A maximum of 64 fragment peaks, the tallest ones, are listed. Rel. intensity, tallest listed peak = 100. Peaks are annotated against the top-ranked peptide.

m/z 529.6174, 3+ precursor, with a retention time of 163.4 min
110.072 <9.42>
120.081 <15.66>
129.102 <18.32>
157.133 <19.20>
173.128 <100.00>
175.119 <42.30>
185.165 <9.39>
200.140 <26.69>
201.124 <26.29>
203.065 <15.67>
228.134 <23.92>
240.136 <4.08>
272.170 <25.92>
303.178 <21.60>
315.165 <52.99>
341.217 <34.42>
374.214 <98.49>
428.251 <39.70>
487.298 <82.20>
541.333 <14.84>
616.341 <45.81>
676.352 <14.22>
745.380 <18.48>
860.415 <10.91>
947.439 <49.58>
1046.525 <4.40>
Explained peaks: {"y1": 175.119, "y2": 303.178, "y3": 374.214, "y4": 487.298, "y5": 616.341, "y6": 745.380, "y7": 860.415, "y8": 947.439, "y9": 1046.525, "b2": 201.124, "b3": 315.165, "b4": 428.251, "b5": 541.333, "a2": 173.128, "internal IN-CO": 200.140, "internal SD": 203.065, "internal IN": 228.134, "internal INL": 341.217}
Best candidate: SINLLVSDEELAQR [99%]
Modifications: none | Precursor error: -0.5 ppm | Backbone bonds with an ion: 12 of 13 | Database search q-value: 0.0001

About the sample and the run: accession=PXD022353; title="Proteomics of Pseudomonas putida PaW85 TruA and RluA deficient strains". organism=Pseudomonas putida KT2440. The sample: strain: PaW85 (KT2440 isogenic); material: whole cells; genotype: truA deletion; medium: M9 glucose + casamino acids; time: mid-log phase. Proteins were proteolysed with trypsin. Acquisition was done on LTQ Orbitrap XL.